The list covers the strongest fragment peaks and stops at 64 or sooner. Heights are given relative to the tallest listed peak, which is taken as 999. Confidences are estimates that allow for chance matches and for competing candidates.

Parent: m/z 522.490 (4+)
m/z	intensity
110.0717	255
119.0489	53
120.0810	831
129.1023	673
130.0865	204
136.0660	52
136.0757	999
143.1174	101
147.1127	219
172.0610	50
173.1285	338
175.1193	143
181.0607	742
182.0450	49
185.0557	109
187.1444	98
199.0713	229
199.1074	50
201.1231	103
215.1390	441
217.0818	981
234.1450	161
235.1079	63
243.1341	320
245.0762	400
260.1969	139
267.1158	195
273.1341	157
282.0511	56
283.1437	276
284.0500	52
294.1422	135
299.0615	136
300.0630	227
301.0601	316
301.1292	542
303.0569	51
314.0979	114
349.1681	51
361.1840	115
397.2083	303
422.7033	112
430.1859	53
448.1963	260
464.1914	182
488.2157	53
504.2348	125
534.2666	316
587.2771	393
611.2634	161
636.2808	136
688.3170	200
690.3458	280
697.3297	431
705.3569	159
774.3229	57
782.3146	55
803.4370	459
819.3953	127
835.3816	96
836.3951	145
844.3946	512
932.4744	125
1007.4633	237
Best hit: DESLKDFNMYFYHYSK
Assignment confidence: 90%
Modifications: none; Chemical formula: C97H131N21O29S; Protein match: E3 ubiquitin-protein ligase UBR1 (UBR1, Q8IWV7); Residues: 825-840; Protein's organism: Homo sapiens
Peak labels:
- y1, 147.1127
- y2, 234.1450
- y3, 397.2083
- y3^2, 199.1074
- y4, 534.2666
- y5, 697.3297
- y5^2, 349.1681
- y6, 844.3946
- y6^2, 422.7033
- y7, 1007.4633
- y7^2, 504.2348
- b2, 245.0762
- b6, 688.3170
- b7, 835.3816
- y1-H2O, 129.1023
- y1-NH3, 130.0865
- b3-H2O, 314.0979
- a2, 217.0818
- internal SL-CO, 173.1285
- internal SL, 201.1231
- internal YH-CO, 273.1341
- internal YH, 301.1292
- internal FYH, 448.1963
- internal YHY, 464.1914
- internal YFYH, 611.2634
- imm H, 110.0717
- imm F, 120.0810
- imm Y, 136.0757

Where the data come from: The sample was prepared from Homo sapiens. Digestion: trypsin. The spectra were recorded with HCD fragmentation.